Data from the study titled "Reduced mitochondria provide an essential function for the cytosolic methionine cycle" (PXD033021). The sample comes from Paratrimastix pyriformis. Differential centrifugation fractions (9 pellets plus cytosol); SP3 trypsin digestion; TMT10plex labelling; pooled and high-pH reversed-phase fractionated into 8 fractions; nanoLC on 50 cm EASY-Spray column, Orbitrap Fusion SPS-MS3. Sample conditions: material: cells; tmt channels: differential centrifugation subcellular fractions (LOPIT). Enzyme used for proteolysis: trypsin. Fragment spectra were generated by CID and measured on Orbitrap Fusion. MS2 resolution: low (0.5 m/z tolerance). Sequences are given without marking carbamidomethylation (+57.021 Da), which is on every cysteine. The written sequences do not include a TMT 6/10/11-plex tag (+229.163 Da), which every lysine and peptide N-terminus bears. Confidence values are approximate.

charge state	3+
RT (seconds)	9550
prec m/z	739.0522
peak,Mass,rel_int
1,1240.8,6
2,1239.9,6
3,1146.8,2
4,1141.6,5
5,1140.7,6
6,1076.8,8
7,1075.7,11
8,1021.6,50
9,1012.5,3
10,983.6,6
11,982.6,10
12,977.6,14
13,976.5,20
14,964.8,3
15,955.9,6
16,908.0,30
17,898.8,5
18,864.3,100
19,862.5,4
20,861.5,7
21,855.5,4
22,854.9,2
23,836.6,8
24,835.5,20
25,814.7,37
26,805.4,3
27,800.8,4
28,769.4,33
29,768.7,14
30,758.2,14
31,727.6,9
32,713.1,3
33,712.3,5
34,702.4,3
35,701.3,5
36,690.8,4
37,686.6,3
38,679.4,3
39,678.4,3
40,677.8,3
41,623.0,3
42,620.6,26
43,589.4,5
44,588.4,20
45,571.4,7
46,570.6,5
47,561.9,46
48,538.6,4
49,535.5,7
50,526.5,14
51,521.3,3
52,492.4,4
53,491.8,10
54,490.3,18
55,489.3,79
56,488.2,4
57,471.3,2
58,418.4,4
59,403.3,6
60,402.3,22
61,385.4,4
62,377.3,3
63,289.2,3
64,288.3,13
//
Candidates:
1) FGSTGGVFSAVDCLVSNIR: confident, 99%
PTMs: only the fixed ones
Chemical formula: C94[13C]4H156N25[15N]O30S
Intensity explained: 74%
Bonds covered: 13 of 18
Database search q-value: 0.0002
From protein: Mitochondrial import inner membrane translocase subunit TIM22 (PAPYR_9, M4QSK9)
Location: 72-90
Measured neutral mass: 2214.135 Da
Order not fixed by the main ion series: G2-S3, T4-G5, G6-V7, S9-A10, I18-R19
Ion assignments:
- b15(2+), 864.3
- y4, 489.3
- b10-H2O(2+), 561.9
- b14(2+), 814.7
- y14(2+), 769.4
- b11(2+), 620.6
- y3, 402.3
- y5, 588.4
- y8, 976.5
- b7, 835.5
- y4 isotope, 490.3
- b13(2+), 758.2
- b9-H2O(2+), 526.5
- y8 isotope, 977.6
- y2, 288.3
- y9, 1075.7
- b8, 982.6
- b8(2+), 491.8
- b7 isotope, 836.6
- y9 isotope, 1076.8
- y7, 861.5
- b8 isotope, 983.6
- b10, 1140.7
- y3 isotope, 403.3
- y5 isotope, 589.4
- b10 isotope, 1141.6
- y12(2+), 690.8
- y7 isotope, 862.5
- b5, 679.4
- b1, 377.3
- b14-H2O(2+), 805.4
- b3, 521.3
- b15-H2O(2+), 854.9
- y4-H2O, 471.3